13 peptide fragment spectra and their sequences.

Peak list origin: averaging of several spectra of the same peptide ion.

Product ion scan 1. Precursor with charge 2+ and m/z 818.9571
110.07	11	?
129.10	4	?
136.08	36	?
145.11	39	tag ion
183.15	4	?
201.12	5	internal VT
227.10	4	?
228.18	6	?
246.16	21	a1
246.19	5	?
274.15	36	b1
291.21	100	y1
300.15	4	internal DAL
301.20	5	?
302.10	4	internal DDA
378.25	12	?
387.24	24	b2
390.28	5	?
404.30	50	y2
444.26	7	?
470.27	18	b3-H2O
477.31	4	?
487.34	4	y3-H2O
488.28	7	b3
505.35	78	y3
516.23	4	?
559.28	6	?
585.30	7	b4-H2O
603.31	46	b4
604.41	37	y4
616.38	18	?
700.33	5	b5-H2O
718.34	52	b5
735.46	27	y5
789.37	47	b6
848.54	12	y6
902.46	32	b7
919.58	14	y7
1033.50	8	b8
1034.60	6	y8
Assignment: (itraq4)-ELTDDALMVTLK(itraq4) [99%]
PTMs: an iTRAQ 4-plex tag on the N-terminus and an iTRAQ 4-plex tag on K12
Cleavages seen: 11 of 11

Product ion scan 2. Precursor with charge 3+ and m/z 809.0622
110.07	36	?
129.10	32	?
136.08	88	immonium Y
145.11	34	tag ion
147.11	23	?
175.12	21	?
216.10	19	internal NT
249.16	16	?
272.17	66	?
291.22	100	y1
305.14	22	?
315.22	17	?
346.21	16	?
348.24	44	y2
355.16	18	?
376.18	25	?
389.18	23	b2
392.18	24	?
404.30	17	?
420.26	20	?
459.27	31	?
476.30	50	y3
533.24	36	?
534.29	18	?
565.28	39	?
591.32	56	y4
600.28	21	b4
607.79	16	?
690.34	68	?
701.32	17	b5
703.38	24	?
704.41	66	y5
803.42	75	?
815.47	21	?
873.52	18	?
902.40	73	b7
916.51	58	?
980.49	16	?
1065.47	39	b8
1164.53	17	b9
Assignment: (itraq4)-DEPNTSNYVNTENVIDQGK(itraq4) [99%]
PTMs: an iTRAQ 4-plex tag on the N-terminus and an iTRAQ 4-plex tag on K19
Cleavages seen: 11 of 18

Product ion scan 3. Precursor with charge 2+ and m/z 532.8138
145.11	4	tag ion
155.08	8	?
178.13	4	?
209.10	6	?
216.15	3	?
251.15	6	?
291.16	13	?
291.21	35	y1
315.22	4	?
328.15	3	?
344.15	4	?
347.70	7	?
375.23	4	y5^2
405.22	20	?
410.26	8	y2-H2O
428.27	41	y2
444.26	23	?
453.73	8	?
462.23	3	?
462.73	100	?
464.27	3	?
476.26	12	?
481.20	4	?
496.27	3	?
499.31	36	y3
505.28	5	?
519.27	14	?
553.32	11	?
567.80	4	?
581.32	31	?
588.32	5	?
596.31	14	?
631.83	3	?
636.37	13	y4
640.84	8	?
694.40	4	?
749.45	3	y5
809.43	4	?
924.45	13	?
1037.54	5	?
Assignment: (itraq4)-GNIHAHK(itraq4) [99%]
PTMs: an iTRAQ 4-plex tag on the N-terminus and an iTRAQ 4-plex tag on K7
Cleavages seen: 5 of 6

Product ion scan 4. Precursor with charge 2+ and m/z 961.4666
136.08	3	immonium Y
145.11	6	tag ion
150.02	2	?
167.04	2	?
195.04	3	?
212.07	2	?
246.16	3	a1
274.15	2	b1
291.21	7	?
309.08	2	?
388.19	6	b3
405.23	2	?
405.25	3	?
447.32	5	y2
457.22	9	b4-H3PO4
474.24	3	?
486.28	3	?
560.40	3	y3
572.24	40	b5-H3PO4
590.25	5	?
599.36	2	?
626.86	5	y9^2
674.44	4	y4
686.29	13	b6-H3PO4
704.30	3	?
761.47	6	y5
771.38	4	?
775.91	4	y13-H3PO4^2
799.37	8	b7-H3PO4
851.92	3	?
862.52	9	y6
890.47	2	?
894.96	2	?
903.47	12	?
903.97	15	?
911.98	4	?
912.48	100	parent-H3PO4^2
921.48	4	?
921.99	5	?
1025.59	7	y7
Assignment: (itraq4)-EGGS(ph)DNIYTSNIK(itraq4)R [99%]
PTMs: an iTRAQ 4-plex tag on the N-terminus, phosphorylation on S4 and an iTRAQ 4-plex tag on K13
Cleavages seen: 9 of 13

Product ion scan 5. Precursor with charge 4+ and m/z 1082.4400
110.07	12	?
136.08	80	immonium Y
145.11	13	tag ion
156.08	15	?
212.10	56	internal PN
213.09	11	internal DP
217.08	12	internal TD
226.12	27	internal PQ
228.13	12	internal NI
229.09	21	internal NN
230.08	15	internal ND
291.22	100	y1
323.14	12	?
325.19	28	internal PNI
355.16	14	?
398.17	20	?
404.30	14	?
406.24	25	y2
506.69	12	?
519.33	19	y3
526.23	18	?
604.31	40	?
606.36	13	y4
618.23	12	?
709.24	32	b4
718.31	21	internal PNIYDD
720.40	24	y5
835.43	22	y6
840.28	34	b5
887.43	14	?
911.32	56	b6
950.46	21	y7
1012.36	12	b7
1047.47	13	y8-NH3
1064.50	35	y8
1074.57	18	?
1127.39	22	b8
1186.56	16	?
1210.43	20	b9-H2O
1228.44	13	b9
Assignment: (itraq4)-EDC(cam)C(cam)MATDTYEPNIYDDPQNNNDDDINDDNSLDK(itraq4) [90%]
PTMs: an iTRAQ 4-plex tag on the N-terminus, carbamidomethylation on C3, carbamidomethylation on C4 and an iTRAQ 4-plex tag on K34
Cleavages seen: 14 of 33

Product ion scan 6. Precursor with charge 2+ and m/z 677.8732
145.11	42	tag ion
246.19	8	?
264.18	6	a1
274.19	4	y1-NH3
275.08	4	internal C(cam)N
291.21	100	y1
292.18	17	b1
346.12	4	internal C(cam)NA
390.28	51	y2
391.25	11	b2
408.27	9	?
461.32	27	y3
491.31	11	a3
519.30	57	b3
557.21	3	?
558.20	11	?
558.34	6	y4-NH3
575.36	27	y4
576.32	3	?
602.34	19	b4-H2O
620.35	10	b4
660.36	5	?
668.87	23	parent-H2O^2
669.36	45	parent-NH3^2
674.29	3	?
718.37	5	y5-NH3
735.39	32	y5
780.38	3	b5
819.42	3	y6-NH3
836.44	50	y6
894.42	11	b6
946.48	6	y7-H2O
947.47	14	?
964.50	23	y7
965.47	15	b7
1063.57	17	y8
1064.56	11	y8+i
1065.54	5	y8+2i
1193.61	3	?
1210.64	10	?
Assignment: (itraq4)-FVQTC(cam)NAVK(itraq4) [99%]
PTMs: an iTRAQ 4-plex tag on the N-terminus, carbamidomethylation on C5 and an iTRAQ 4-plex tag on K9
Cleavages seen: 8 of 8

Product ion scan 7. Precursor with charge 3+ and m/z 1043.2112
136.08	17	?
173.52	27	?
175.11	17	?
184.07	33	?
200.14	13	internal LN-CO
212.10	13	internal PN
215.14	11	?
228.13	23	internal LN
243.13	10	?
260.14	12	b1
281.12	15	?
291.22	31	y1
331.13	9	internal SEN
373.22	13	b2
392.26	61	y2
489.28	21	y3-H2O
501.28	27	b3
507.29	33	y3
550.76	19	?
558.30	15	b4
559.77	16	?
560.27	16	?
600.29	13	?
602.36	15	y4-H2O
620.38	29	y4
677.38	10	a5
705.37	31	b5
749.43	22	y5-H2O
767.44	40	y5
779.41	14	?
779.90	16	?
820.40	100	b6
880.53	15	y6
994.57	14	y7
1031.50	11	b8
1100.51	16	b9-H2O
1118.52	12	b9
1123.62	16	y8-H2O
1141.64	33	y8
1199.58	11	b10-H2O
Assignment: (itraq4)-DIQGFDPNSVLNLSENVFNIFLDTK(itraq4) [99%]
PTMs: an iTRAQ 4-plex tag on the N-terminus and an iTRAQ 4-plex tag on K25
Cleavages seen: 16 of 24

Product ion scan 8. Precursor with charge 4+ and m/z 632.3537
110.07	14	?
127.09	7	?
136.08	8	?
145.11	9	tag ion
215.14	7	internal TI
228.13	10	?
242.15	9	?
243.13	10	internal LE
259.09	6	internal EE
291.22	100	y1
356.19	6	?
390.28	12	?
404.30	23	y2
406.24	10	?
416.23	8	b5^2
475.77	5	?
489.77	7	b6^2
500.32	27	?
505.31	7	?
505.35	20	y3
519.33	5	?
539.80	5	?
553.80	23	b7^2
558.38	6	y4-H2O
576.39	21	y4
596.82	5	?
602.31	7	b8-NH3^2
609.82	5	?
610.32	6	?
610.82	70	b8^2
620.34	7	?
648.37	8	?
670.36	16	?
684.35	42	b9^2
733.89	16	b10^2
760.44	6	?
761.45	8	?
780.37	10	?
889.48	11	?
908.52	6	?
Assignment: (itraq4)-GK(itraq4)NENFQNFVLEEIATIK(itraq4) [99%]
PTMs: an iTRAQ 4-plex tag on the N-terminus, an iTRAQ 4-plex tag on K2 and an iTRAQ 4-plex tag on K18
Cleavages seen: 10 of 17

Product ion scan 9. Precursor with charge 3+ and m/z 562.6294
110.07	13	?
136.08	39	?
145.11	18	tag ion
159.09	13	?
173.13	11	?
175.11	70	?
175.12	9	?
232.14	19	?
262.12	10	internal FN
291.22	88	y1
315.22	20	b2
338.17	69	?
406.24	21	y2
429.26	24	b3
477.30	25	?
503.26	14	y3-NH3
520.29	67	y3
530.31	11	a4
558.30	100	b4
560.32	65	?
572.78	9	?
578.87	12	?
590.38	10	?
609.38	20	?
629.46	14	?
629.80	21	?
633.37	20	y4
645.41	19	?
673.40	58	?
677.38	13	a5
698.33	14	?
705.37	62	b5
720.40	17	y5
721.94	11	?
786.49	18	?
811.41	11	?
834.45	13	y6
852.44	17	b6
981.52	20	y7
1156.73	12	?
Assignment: (itraq4)-AVNEFFNSLNDK(itraq4) [99%]
PTMs: an iTRAQ 4-plex tag on the N-terminus and an iTRAQ 4-plex tag on K12
Cleavages seen: 10 of 11

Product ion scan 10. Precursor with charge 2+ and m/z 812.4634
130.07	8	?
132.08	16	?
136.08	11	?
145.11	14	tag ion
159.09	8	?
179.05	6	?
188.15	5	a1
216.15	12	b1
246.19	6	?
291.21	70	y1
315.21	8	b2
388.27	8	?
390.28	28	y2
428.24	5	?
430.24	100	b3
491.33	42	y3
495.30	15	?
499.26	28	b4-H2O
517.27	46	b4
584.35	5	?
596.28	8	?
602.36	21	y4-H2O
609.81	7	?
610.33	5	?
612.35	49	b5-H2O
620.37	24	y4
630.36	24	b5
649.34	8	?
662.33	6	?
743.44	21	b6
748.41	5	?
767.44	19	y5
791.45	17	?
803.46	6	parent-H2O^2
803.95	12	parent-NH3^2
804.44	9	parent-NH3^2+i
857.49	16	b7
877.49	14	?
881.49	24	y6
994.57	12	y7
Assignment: (itraq4)-AVDSLLNFETVK(itraq4) [99%]
PTMs: an iTRAQ 4-plex tag on the N-terminus and an iTRAQ 4-plex tag on K12
Cleavages seen: 11 of 11

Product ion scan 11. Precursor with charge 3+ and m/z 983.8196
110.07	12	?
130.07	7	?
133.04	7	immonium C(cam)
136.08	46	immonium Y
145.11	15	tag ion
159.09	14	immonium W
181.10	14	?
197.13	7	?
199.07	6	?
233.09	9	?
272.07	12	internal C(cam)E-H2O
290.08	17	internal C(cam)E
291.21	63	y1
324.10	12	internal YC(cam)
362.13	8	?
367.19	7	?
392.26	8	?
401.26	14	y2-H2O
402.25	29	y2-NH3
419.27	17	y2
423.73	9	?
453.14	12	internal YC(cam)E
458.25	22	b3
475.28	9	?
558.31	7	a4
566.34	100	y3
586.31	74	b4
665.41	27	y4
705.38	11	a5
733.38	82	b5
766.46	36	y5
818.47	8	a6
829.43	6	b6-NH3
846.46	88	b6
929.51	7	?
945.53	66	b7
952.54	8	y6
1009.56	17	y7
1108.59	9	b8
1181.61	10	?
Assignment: (itraq4)-ANQQFLVYC(cam)EIDGSGNGWTVFQK(itraq4) [99%]
PTMs: an iTRAQ 4-plex tag on the N-terminus, carbamidomethylation on C9 and an iTRAQ 4-plex tag on K23
Cleavages seen: 13 of 22

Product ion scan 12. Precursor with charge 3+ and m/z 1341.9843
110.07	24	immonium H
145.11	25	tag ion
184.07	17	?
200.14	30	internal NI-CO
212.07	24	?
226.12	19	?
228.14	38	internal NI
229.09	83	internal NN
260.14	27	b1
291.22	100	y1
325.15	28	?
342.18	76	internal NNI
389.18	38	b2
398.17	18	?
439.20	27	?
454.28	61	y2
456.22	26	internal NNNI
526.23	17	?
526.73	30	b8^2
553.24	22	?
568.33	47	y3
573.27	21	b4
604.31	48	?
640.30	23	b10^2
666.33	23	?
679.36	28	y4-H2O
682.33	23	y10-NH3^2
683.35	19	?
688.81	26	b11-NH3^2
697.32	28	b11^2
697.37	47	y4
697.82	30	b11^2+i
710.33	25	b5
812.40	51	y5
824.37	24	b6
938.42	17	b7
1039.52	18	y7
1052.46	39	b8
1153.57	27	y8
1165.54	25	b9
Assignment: (itraq4)-DEPSHNNNINNINNINNINNINNINNIDENYK(itraq4) [99%]
PTMs: an iTRAQ 4-plex tag on the N-terminus and an iTRAQ 4-plex tag on K32
Cleavages seen: 17 of 31

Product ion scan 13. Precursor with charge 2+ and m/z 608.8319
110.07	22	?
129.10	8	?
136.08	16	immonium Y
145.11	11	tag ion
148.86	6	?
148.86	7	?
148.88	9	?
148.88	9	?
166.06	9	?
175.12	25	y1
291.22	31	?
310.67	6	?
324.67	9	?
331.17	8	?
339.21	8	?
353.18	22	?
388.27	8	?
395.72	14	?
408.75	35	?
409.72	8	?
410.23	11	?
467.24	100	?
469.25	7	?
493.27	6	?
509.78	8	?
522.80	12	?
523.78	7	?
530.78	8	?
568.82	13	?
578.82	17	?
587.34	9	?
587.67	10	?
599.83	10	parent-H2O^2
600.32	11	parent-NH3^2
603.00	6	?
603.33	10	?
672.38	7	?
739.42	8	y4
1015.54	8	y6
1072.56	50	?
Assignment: (itraq4)-GFEEYK(itraq4)R [90%]
PTMs: an iTRAQ 4-plex tag on the N-terminus and an iTRAQ 4-plex tag on K6
Cleavages seen: 3 of 6

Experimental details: Organism: Plasmodium falciparum. Note that fragmentation was by HCD.